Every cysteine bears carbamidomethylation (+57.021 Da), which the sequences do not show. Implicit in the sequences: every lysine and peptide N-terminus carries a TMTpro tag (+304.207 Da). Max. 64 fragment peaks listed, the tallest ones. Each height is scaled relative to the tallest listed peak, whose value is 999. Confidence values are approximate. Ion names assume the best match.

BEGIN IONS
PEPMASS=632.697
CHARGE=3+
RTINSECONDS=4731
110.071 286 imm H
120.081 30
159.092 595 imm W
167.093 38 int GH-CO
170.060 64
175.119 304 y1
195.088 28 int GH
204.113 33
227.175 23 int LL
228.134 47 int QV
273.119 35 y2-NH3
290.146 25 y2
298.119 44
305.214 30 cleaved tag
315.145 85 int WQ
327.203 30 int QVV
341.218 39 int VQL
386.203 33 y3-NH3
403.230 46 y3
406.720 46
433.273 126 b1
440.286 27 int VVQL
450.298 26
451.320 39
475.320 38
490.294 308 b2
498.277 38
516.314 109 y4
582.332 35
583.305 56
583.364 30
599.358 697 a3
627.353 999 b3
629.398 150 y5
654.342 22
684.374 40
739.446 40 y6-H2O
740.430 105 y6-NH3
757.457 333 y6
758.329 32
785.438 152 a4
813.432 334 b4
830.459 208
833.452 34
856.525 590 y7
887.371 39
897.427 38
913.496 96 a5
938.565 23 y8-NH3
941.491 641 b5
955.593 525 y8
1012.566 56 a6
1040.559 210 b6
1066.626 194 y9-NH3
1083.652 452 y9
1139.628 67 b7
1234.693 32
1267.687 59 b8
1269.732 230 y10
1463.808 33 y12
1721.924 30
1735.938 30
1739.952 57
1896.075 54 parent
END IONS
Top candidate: QGHWQVVQLLLDR (confidence 0.99)
Modifications: only the fixed ones
Intensity explained: 89%
Backbone bonds with an ion: 12 of 12
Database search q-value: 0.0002
Residues whose order the peaks leave open: none

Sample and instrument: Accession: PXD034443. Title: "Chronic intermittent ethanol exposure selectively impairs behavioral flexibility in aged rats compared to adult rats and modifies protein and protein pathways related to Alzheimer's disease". Organism(s): Rattus norvegicus. Sample details: material: hippocampus; time: young adult (8 weeks old at start); tmt mix: ethanol gavage and water gavage rats; fraction: 14. The sample was digested using trypsin. Recorded on Q Exactive HF.